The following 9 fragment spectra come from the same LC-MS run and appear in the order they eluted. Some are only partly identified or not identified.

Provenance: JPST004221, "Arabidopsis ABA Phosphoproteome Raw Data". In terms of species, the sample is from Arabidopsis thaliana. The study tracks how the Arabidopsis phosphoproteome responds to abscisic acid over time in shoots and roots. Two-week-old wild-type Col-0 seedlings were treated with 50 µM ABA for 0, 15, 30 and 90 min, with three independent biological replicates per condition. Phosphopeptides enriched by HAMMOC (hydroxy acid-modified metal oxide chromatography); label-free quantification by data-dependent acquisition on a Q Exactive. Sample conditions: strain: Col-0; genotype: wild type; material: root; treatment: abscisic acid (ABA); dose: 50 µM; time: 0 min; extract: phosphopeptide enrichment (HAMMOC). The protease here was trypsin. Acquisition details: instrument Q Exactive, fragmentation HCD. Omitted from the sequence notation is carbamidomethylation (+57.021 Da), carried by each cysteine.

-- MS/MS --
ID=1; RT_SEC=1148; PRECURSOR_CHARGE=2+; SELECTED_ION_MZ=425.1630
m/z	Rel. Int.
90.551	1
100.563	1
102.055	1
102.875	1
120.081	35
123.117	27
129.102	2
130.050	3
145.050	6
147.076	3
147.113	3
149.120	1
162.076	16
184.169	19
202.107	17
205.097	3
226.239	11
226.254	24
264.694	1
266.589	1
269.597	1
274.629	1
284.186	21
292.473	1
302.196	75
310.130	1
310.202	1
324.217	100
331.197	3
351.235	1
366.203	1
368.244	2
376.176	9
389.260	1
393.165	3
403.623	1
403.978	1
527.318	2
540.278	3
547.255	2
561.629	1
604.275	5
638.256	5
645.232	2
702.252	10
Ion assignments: 147.113: y1; 331.197: y3; 645.232: y5; 702.252: y6; 205.097: b2; 129.102: y1-18; 547.255: y5-98; 604.275: y6-98; 638.256: y6-64; 376.176: prec-98^2; 393.165: prec-64^2; 120.081: Imm-F
Putative peptide: FGM[Oxidation]S[Phospho]PSK [95%]
Backbone bonds with an ion: 4 of 6; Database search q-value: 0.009

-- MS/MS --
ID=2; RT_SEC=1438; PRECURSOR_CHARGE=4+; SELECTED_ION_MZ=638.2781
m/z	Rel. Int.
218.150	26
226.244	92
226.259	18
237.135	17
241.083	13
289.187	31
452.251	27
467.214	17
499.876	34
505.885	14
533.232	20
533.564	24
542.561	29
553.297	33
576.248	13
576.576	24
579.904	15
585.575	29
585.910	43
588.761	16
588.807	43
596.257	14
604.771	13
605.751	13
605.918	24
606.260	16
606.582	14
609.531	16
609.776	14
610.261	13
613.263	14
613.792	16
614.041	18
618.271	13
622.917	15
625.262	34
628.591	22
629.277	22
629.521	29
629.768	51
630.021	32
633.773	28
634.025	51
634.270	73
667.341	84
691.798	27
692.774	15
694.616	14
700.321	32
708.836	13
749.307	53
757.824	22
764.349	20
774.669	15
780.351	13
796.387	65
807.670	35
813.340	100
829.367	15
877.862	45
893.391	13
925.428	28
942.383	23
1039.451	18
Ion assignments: 218.150: y2; 289.187: y3; 452.251: y4; 553.297: y5; 667.341: y6; 796.387: y7; 925.428: y8; 691.798: b11^2; 749.307: b12^2; 499.876: b12^3; 813.340: b13^2; 542.561: b13^3; 877.862: b14^2; 585.575: b14^3; 942.383: b15^2; 628.591: b15^3; 576.248: y10-17^2; 618.271: b10-18^2; 700.321: b12-98^2; 764.349: b13-98^2; 893.391: b15-98^2; 633.773: prec-18^4; 634.025: prec-17^4; 585.910: b14^3 13C; 634.270: prec-17^4 13C
Putative peptide: LPTRHS[Phospho]QSHEEDQEENTYAAK [40%]; alternatively LPTRHSQS[Phospho]HEEDQEENTYAAK [35%]; alternatively LPT[Phospho]RHSQSHEEDQEENTYAAK [15%]

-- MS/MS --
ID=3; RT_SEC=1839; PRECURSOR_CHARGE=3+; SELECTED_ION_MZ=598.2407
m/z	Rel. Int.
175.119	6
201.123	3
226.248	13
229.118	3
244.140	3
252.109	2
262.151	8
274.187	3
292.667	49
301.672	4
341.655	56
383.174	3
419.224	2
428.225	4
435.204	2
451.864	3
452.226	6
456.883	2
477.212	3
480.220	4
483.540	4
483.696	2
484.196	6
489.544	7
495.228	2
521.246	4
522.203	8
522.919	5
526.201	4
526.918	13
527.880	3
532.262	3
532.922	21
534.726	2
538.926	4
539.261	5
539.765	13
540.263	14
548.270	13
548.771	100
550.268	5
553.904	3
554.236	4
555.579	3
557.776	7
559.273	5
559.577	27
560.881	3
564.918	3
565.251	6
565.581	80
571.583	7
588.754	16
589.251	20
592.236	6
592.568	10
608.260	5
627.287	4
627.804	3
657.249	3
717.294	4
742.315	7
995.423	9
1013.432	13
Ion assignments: 175.119: y1; 262.151: y2; 341.655: y5^2; 526.201: y8^2; 657.249: y10^2; 522.203: y12^3; 229.118: b2; 480.220: b4; 627.287: b5; 742.315: b6; 244.140: y2-18; 292.667: y5-98^2; 383.174: y6-98^2; 477.212: y8-98^2; 534.726: y9-98^2; 608.260: y10-98^2; 1013.432: b9-98; 717.294: b12-98^2; 201.123: a2; 452.226: a4; 565.581: prec-98^3; 592.236: prec-18^3; 592.568: prec-17^3; 252.109: int. NH
Putative peptide: LDNHFDTST[Phospho]PRS[Phospho]SR [65%]; alternatively LDNHFDTST[Phospho]PRSS[Phospho]R [25%]

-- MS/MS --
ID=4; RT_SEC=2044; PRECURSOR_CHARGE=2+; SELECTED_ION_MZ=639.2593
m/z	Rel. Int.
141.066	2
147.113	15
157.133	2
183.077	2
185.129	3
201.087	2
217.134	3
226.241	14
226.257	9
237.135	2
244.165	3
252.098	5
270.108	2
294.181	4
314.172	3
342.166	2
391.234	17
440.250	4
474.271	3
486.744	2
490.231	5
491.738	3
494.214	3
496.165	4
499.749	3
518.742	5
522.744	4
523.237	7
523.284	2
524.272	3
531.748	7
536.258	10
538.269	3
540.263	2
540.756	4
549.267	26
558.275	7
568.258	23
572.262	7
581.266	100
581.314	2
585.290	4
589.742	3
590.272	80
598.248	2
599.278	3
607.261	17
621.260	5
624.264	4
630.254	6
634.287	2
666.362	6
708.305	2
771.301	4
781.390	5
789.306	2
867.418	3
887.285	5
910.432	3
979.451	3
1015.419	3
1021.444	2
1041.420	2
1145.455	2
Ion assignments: 147.113: y1; 294.181: y2; 391.234: y3; 538.269: y4; 666.362: y5; 781.390: y6; 910.432: y7; 589.742: y9^2; 201.087: b2; 887.285: b7; 474.271: y4-64; 979.451: y8-98; 490.231: y8-98^2; 540.756: y9-98^2; 183.077: b2-18; 270.108: b3-98; 789.306: b7-98; 590.272: prec-98^2; 607.261: prec-64^2; 630.254: prec-18^2
Putative peptide: [Acetyl]-GTS[Phospho]EDKM[Oxidation]PFK [99%]
Backbone bonds with an ion: 9 of 9; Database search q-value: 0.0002

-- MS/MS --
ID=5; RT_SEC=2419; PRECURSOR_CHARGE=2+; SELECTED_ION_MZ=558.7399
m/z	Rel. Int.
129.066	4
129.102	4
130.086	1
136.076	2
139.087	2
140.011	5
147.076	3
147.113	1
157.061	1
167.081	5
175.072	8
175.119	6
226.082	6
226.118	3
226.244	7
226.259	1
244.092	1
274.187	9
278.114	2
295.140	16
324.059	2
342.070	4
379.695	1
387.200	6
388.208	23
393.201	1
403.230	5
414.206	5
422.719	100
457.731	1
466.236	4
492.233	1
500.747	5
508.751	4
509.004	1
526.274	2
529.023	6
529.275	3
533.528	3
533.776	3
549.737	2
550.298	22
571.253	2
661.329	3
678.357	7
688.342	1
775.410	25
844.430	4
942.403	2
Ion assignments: 175.119: y1; 274.187: y2; 403.230: y3; 550.298: y4; 678.357: y5; 775.410: y6; 388.208: y6^2; 942.403: y7; 175.072: b2; 342.070: b3; 661.329: y5-17; 379.695: y6-17^2; 844.430: y7-98; 422.719: y7-98^2; 466.236: y8-98^2; 157.061: b2-18; 244.092: b3-98; 324.059: b3-18; 147.076: a2; 549.737: prec-18^2; 226.118: int. PQ
Putative peptide: SSS[Phospho]PQFEVR [99%]
Backbone bonds with an ion: 7 of 8; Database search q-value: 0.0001

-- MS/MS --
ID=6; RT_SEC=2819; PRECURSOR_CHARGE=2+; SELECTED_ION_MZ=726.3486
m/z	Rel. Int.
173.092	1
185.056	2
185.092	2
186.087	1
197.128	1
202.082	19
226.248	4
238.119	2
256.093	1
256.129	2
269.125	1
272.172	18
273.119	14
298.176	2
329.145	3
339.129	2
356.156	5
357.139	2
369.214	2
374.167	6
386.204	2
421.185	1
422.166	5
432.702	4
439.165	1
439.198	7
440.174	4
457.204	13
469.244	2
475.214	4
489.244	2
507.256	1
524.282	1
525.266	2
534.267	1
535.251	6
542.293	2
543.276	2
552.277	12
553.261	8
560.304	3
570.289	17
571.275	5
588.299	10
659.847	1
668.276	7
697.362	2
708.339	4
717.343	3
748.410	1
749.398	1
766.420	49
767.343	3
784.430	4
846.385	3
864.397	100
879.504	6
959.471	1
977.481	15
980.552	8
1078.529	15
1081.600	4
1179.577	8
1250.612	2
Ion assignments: 272.172: y2; 439.165: y3; 668.276: y5; 767.343: y6; 864.397: y7; 432.702: y7^2; 977.481: y8; 489.244: y8^2; 1078.529: y9; 1179.577: y10; 1250.612: y11; 202.082: b2; 273.119: b3; 374.167: b4; 475.214: b5; 588.299: b6; 846.385: y7-18; 879.504: y8-98; 959.471: y8-18; 980.552: y9-98; 1081.600: y10-98; 185.056: b2-17; 256.093: b3-17; 356.156: b4-18; 357.139: b4-17; 457.204: b5-18; 570.289: b6-18; 571.275: b6-17; 560.304: a6; 717.343: prec-18^2; 173.092: int. AT; 186.087: int. NA; 197.128: int. PV; 298.176: int. PVT
Putative peptide: SNATTLPVTQS[Phospho]PR [99%]
Backbone bonds with an ion: 9 of 12; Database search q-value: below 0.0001; Taxon: Arabidopsis thaliana

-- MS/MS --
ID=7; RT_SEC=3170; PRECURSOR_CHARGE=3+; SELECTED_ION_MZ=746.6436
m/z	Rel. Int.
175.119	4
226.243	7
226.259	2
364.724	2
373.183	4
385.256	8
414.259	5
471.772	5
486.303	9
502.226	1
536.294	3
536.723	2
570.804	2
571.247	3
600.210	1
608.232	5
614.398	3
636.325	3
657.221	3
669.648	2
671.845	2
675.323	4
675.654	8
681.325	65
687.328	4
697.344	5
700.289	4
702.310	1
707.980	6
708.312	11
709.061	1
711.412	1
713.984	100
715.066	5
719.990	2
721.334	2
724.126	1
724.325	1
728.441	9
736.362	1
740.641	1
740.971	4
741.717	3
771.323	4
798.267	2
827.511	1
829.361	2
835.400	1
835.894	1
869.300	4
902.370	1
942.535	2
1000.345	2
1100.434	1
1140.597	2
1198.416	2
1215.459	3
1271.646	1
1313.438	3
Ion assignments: 175.119: y1; 385.256: y3; 486.303: y4; 614.398: y5; 728.441: y6; 364.724: y6^2; 827.511: y7; 414.259: y7^2; 942.535: y8; 471.772: y8^2; 536.294: y9^2; 373.183: b3; 502.226: b4; 798.267: b6; 869.300: b7; 1000.345: b8; 711.412: y6-17; 1140.597: y10-98; 570.804: y10-98^2; 1271.646: y11-98; 636.325: y11-98^2; 671.845: y12-98^2; 736.362: y13-98^2; 571.247: b5-98; 700.289: b6-98; 771.323: b7-98; 902.370: b8-98; 1198.416: b10-98; 1313.438: b11-98; 657.221: b11-98^2; 713.984: prec-98^3; 740.641: prec-18^3; 740.971: prec-17^3
Putative peptide: RTDES[Phospho]EAMS[Phospho]EDVNKTPLR [99%]
Backbone bonds with an ion: 13 of 17; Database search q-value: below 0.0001

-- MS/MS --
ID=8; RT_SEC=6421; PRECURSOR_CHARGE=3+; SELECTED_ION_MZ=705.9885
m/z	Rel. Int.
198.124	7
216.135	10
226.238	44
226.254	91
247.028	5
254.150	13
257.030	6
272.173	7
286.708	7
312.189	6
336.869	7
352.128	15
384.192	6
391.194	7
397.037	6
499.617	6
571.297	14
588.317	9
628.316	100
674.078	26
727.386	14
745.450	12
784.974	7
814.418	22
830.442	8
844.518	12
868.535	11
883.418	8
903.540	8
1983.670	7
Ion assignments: 272.173: y2; 571.297: y5; 628.316: y6; 727.386: y7; 814.418: y8; 352.128: b3; 254.150: b3-98
Putative peptide: S[Phospho]ALFPHFGSMFSVGGNQPR [90%]
Backbone bonds with an ion: 6 of 18; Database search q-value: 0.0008

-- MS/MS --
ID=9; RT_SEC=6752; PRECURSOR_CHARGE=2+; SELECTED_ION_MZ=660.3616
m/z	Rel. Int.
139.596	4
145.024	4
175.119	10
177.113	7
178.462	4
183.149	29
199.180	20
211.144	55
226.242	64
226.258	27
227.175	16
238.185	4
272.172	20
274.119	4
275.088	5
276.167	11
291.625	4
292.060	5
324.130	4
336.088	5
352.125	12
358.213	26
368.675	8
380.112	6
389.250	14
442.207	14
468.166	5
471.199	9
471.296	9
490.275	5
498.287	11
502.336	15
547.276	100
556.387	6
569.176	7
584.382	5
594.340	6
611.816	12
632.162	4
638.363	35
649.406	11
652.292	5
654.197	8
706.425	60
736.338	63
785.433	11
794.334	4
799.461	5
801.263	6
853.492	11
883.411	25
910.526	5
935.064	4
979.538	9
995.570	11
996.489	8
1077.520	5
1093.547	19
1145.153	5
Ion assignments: 175.119: y1; 272.172: y2; 736.338: y6; 368.675: y6^2; 883.411: y7; 442.207: y7^2; 996.489: y8; 1093.547: y9; 547.276: y9^2; 227.175: b2; 584.382: b5; 638.363: y6-98; 785.433: y7-98; 995.570: y9-98; 498.287: y9-98^2; 199.180: a2; 556.387: a5; 183.149: int. LP-28; 211.144: int. LP; 358.213: int. PLF; 471.296: int. LPLF
Putative peptide: LLPLFPVTS[Phospho]PR [90%]; alternatively LLPLFPVT[Phospho]SPR [5%]
Backbone bonds with an ion: 6 of 10